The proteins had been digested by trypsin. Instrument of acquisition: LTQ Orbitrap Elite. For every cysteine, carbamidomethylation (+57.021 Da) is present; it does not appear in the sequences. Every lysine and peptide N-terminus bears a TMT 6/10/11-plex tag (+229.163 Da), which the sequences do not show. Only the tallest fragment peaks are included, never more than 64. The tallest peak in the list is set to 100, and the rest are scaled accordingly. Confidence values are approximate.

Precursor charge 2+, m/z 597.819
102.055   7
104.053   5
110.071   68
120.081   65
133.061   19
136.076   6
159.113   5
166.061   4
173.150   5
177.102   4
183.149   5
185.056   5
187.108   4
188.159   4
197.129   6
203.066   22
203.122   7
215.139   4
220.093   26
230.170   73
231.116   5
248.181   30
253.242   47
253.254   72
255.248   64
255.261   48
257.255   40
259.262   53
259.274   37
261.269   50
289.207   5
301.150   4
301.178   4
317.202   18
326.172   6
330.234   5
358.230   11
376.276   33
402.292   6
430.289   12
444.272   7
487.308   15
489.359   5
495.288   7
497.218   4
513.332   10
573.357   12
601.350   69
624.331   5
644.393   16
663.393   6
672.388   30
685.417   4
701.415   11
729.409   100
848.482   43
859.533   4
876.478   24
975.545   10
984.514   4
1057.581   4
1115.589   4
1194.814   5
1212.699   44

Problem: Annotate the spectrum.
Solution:
* 133.061 = y1
* 220.093 = y2
* 317.202 = b1
* 430.289 = b2
* 487.308 = b3
* 601.350 = b4
* 672.388 = b5
* 729.409 = b6
* 876.478 = b7
* 975.545 = b8
* 203.066 = y2-NH3
* 301.150 = y3-H2O
* 289.207 = a1
* 402.292 = a2
* 573.357 = a4
* 644.393 = a5
* 701.415 = a6
* 848.482 = a7
* 120.081 = imm F
* 230.170 = tag ion

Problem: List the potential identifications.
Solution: SLGNAGFVSN
Est. probability: 0.99
Other candidates: none

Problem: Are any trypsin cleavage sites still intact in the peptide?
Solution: Missed cleavages: none.

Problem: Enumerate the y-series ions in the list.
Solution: y1 and y2.